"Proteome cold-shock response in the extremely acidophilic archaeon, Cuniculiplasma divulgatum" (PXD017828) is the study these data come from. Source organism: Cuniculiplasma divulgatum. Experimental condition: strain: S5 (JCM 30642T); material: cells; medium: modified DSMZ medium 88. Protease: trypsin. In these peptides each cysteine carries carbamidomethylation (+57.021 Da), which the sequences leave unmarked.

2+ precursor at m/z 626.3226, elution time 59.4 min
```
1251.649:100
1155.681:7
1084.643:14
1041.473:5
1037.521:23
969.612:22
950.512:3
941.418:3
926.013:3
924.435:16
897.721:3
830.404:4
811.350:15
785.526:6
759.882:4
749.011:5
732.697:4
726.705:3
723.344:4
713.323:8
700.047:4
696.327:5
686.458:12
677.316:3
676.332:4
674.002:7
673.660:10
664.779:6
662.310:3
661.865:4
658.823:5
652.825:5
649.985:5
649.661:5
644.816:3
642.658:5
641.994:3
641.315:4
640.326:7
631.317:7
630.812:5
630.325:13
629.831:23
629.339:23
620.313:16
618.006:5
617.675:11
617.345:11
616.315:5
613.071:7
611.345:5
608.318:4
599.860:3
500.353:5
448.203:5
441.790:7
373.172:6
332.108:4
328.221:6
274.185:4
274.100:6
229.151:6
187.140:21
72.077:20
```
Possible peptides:
1. TLLIDTFGDEK: fairly confident, 90%
Error: -7.0 ppm
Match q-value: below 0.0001
Measured neutral mass: 1250.631 Da
Order taken from the database: T1-L2, T6-F7, G8-K11
Marked peaks:
```
1251.649:100 = parent
1155.681:7 = ?
1084.643:14 = ?
1041.473:5 = ?
1037.521:23 = y9
969.612:22 = ?
950.512:3 = ?
941.418:3 = ?
926.013:3 = ?
924.435:16 = y8
897.721:3 = ?
830.404:4 = ?
811.350:15 = y7
785.526:6 = ?
759.882:4 = ?
749.011:5 = ?
732.697:4 = ?
726.705:3 = ?
723.344:4 = ?
713.323:8 = ?
700.047:4 = ?
696.327:5 = y6
686.458:12 = ?
677.316:3 = ?
676.332:4 = ?
674.002:7 = ?
673.660:10 = ?
664.779:6 = ?
662.310:3 = ?
661.865:4 = ?
658.823:5 = ?
652.825:5 = ?
649.985:5 = ?
649.661:5 = ?
644.816:3 = ?
642.658:5 = ?
641.994:3 = ?
641.315:4 = ?
640.326:7 = ?
631.317:7 = ?
630.812:5 = ?
630.325:13 = ?
629.831:23 = ?
629.339:23 = ?
620.313:16 = ?
618.006:5 = ?
617.675:11 = ?
617.345:11 = ?
616.315:5 = ?
613.071:7 = ?
611.345:5 = ?
608.318:4 = ?
599.860:3 = ?
500.353:5 = ?
448.203:5 = y4
441.790:7 = ?
373.172:6 = y3-H2O
332.108:4 = ?
328.221:6 = b3
274.185:4 = ?
274.100:6 = ?
229.151:6 = ?
187.140:21 = ?
72.077:20 = ?
```